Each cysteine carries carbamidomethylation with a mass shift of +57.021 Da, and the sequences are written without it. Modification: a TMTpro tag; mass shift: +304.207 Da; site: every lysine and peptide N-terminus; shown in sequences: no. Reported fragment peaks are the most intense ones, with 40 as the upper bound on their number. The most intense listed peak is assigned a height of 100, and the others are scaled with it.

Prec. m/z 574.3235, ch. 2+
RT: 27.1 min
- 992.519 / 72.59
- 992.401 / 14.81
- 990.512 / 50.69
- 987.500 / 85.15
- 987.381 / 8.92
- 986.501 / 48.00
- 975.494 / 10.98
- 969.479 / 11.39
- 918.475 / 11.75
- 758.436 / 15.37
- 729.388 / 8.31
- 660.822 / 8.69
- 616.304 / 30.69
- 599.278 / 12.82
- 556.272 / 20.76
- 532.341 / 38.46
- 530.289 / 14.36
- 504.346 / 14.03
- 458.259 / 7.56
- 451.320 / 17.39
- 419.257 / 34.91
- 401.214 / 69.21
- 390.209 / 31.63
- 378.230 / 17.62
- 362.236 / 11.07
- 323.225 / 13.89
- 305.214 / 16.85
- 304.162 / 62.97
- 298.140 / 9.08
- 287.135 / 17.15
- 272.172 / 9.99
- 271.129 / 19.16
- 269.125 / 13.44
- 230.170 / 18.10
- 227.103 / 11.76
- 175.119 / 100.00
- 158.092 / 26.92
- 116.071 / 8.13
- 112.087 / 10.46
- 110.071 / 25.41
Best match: NIPEASGR, 95%
Protein: Trinucleotide repeat-containing gene 6A protein (Tnrc6a, Q3UHK8)
Residues: 1010-1017
Species: Mus musculus
Neutral mass: 1146.632 Da
Ion assignments:
imm R-NH3	112.087
y1-NH3	158.092
y1	175.119
int(PEA)	298.140
intact tag	305.214
y4	390.209
b1	419.257
a2	504.346
b2	532.341
y6-NH3	599.278
y6	616.304
y7	729.388
b4	758.436

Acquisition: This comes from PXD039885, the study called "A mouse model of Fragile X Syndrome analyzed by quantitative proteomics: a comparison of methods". Sample organism: Mus musculus. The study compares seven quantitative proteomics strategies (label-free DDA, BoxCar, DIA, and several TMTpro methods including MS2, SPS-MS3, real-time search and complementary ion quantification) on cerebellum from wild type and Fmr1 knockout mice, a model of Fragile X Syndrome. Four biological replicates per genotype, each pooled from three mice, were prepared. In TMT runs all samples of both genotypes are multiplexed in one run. The sample: material: cerebellum; tmt mix: wild type and Fmr1 knockout. The digest was prepared with trypsin. The instrument in this experiment was Orbitrap Eclipse; ions were fragmented by HCD.